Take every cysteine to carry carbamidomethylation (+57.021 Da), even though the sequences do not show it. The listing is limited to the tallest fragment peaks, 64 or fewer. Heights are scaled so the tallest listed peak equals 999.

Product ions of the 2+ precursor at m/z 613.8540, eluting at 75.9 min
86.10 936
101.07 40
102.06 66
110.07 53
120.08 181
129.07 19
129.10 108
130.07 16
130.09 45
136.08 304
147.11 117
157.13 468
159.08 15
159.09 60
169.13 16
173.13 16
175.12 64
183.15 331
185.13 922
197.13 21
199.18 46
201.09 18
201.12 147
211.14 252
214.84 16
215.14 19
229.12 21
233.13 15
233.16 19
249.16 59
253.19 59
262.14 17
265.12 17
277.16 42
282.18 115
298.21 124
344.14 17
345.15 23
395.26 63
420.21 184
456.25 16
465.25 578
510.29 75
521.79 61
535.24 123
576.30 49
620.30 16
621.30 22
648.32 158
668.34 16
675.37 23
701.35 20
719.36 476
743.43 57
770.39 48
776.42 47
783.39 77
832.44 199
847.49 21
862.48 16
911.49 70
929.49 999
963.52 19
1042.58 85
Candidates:
- ALLPLALDGTDK (99%)
Mods: none | Calculated mass: 1225.6918 Da | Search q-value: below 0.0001 | Source protein: UNC-45/Cro1/She4 central domain-containing protein (A0A7M7G5Z9) | Protein positions: 673-684 | Measured neutral mass: 1225.693 Da | Order not shown by the fragments: A1-L2, G9-T10
Peak identities:
- 929.49: y9
- 86.10: immonium L/I
- 185.13: b2
- 465.25: y9 2+
- 719.36: y7
- 157.13: a2
- 183.15: int. LP-CO
- 211.14: int. LP
- 832.44: y8
- 420.21: y4
- 648.32: y6
- 201.12: int. LD-CO
- 298.21: b3
- 535.24: y5
- 147.11: y1
- 282.18: int. PLA
- 129.10: y1-H2O
- 1042.58: y10
- 510.29: int. PLALD
- 911.49: y9-H2O
- 395.26: b4
- 521.79: y10 2+
- 130.09: y1-NH3
- 229.12: int. LD
- 701.35: y7-H2O
- 262.14: y2
- 456.25: y9-H2O 2+
- 159.08: int. GT

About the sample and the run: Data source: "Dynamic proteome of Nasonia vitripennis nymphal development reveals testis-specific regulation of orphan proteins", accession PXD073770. Sampled organism(s): Nasonia vitripennis. The proteins were cleaved with trypsin. Instrument used: Q Exactive HF.